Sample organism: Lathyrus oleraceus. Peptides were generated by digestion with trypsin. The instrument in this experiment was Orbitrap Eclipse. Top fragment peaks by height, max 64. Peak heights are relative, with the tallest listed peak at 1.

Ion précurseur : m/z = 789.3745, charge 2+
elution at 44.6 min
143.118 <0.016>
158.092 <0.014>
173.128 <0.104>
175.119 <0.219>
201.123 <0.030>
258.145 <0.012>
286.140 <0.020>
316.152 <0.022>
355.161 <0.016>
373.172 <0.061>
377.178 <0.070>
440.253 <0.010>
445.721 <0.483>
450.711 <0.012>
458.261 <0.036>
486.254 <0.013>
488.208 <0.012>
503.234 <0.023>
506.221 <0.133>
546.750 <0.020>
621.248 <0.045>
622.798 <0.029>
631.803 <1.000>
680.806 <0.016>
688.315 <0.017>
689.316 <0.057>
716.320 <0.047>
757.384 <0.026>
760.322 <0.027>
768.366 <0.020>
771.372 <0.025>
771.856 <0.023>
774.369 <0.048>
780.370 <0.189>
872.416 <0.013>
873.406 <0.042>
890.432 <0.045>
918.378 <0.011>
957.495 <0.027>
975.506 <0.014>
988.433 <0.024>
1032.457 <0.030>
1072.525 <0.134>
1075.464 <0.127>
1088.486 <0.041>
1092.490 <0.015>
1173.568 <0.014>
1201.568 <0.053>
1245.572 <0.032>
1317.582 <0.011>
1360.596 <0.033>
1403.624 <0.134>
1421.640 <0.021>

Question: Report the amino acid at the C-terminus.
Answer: R, arginine.

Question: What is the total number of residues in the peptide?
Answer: 14 residues long.

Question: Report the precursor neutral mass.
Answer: 1576.734 Da [(m/z − 1.00728) × 2].

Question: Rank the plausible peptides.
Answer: SLDGISDIRDESDR
Conf.: almost certain, 99%

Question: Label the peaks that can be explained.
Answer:
631.803,y(11)++
445.721,y(7)++
175.119,y(1)
780.370,p-H2O++
1403.624,b(13)
1072.525,b(10)
506.221,y(4)
1075.464,y(9)-NH3
173.128,a(2)
377.178,y(3)
373.172,b(4)
689.316,y(12)++
1201.568,b(11)
621.248,y(5)
890.432,y(7)
873.406,y(7)-NH3
458.261,a(5)
1360.596,y(12)-NH3
1245.572,y(11)-NH3
201.123,b(2)
622.798,y(11)-H2O++
760.322,y(6)-NH3
957.495,b(9)
988.433,y(8)-NH3
503.234,y(8)++
316.152,b(3)
546.750,y(9)++
286.140,internal-LDG
688.315,b(7)
355.161,b(4)-H2O
680.806,y(12)-NH3++
1092.490,y(9)
158.092,y(1)-NH3
1173.568,a(11)
486.254,b(5)
872.416,y(7)-H2O
488.208,y(4)-H2O
258.145,internal-GIS

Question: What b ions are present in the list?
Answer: b2, b3, b4, b5, b7, b9, b10, b11 and b13.

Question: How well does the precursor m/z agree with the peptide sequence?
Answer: Calc. m/z 789.3737, error +1.0 ppm.